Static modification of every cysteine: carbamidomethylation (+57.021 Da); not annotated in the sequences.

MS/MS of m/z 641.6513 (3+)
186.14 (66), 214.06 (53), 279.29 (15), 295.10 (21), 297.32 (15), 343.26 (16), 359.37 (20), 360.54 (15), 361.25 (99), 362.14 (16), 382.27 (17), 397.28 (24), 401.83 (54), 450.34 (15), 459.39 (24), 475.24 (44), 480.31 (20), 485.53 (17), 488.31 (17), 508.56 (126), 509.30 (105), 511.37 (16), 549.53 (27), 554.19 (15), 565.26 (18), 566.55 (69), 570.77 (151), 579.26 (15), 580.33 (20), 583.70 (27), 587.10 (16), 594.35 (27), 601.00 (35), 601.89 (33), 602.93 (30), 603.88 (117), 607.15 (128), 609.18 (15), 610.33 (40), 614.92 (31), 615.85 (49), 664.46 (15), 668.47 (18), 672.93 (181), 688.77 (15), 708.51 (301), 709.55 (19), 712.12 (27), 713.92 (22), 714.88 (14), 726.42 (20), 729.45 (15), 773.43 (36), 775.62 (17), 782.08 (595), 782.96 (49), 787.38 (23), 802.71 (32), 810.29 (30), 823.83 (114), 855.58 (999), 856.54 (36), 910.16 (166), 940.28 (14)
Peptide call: NVM(ox)FANVDVDSARELAR
Est. probability: 0.99
Alternatives: none
PTMs: oxidation on M3; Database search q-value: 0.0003; Precursor neutral mass: 1921.932 Da
Interpreted peaks: 359.37: y3, 361.25: b3, 362.14: b3 13C, 401.83: y7(2+), 459.39: y8(2+), 508.56: b4, 566.55: y10(2+), 570.77: y15(3+), 603.88: y16(3+), 607.15: y11-18(2+), 672.93: y12(2+), 708.51: y13(2+), 782.08: y14(2+), 802.71: y7, 855.58: y15(2+)

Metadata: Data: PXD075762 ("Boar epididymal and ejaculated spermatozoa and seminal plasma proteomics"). The material is from Sus scrofa domesticus. SDS protein extraction, SDS-PAGE (4-20%) cut into 20 bands, in-gel digestion, C18 zip-tip cleanup; nanoLC (PepMap C18 50 cm, 90 min gradient) on LTQ Orbitrap Velos, positive DDA top-20 CID. Sample conditions: strain: Pietrain; material: epididymal spermatozoa; health: mature fertile; fraction: gel band 18; extract: SDS extraction, SDS-PAGE in-gel tryptic digest. Digestion: trypsin. The peptide ions were fragmented by CID; the mass spectrometer was LTQ Orbitrap Velos. Fragments were measured at unit resolution, so match them within 0.5 m/z.